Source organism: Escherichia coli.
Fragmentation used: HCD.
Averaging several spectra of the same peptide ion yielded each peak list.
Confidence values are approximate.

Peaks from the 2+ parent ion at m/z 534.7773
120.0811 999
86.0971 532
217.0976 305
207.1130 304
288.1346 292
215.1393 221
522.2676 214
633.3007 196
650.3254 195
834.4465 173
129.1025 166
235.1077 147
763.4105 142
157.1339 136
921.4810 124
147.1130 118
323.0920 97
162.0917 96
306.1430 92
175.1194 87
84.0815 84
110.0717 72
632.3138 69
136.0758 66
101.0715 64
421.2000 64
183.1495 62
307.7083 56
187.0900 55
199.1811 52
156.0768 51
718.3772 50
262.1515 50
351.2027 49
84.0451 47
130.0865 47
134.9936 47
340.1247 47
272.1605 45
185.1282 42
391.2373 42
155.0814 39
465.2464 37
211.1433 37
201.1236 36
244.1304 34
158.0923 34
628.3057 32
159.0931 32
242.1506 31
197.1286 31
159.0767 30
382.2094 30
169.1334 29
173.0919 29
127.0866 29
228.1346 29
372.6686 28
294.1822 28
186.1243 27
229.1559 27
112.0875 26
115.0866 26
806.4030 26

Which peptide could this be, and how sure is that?
FSAIQGNGFK
Confidence in the match: almost certain, 99%

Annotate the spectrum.
imm. Q-NH3 = 84.0451, imm. K-NH3 = 84.0815, imm. L/I = 86.0971, imm. Q = 101.0715, imm. F = 120.0811, y1-H2O = 129.1025, y1-NH3 = 130.0865, y1 = 147.1130, AI-CO internal = 157.1339, SA internal = 159.0767, AI internal = 185.1282, a2 = 207.1130, b2-H2O = 217.0976, b2 = 235.1077, IQ internal = 242.1506, SAI internal = 272.1605, b3-H2O = 288.1346, y2 = 294.1822, b3 = 306.1430, y3 = 351.2027, y7^2+ = 382.2094, y4 = 465.2464, y5 = 522.2676, y6-NH3 = 633.3007, y6 = 650.3254, y7 = 763.4105, y8 = 834.4465, y9 = 921.4810

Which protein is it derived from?
Cold shock-like protein CspC (cspC, P0A9Y6), residues 33 to 42.

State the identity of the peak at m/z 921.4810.
m/z 921.4810 corresponds to y9, i.e. the last 9 residues (SAIQGNGFK), charge 1+.